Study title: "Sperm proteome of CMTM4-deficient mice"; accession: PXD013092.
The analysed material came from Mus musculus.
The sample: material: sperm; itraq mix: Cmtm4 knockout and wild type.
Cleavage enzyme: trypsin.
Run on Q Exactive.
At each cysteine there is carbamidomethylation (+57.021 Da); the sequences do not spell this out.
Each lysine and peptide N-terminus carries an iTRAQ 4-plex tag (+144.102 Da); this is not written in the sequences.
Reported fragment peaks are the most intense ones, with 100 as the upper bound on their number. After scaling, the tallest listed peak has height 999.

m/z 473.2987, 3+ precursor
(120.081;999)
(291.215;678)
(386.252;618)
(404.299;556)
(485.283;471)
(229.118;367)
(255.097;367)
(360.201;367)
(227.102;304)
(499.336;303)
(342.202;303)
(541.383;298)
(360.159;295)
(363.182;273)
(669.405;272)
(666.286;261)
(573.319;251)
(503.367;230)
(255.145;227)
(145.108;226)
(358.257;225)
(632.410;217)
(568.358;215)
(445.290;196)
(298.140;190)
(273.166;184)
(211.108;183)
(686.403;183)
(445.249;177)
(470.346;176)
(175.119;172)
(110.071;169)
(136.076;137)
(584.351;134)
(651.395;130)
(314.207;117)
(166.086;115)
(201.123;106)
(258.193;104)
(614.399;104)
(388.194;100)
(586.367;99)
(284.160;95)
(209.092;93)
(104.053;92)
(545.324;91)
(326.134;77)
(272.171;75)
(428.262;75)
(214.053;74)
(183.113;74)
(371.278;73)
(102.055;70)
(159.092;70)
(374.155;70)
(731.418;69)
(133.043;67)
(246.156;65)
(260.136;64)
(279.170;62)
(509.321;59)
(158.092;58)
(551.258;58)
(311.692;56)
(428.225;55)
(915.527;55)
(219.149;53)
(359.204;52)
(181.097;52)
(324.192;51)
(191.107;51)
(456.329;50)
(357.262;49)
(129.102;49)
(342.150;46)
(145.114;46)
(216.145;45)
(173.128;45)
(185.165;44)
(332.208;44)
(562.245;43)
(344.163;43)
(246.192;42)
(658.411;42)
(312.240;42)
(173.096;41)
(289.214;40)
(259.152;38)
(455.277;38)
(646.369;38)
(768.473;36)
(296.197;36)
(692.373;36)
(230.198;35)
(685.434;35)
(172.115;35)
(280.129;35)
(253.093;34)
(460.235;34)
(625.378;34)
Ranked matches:
  AGIISTVEVLK [very high, 99%]
Precursor mass error: -3.7 ppm | Explained intensity: 33% | Bonds covered: 9 of 10 | Source protein: Puromycin-sensitive aminopeptidase (Npepps, Q11011) | Location: 629-639 | Precursor neutral mass: 1416.874 Da | Order taken from the database: T6-V7
Peak annotations:
imm. E	102.055
cleaved tag	145.108
b1	216.145
b2	273.166
y1	291.215
int. IIS-H2O	296.197
int. IIS	314.207
int. EVL-H2O	324.192
int. EVL	342.202
a3	358.257
b3	386.252
y2	404.299
b4	499.336
y3	503.367
b5-H2O	568.358
b5	586.367
y4-H2O	614.399
y4	632.410
b6-H2O	669.405
b7-H2O	768.473
b8	915.527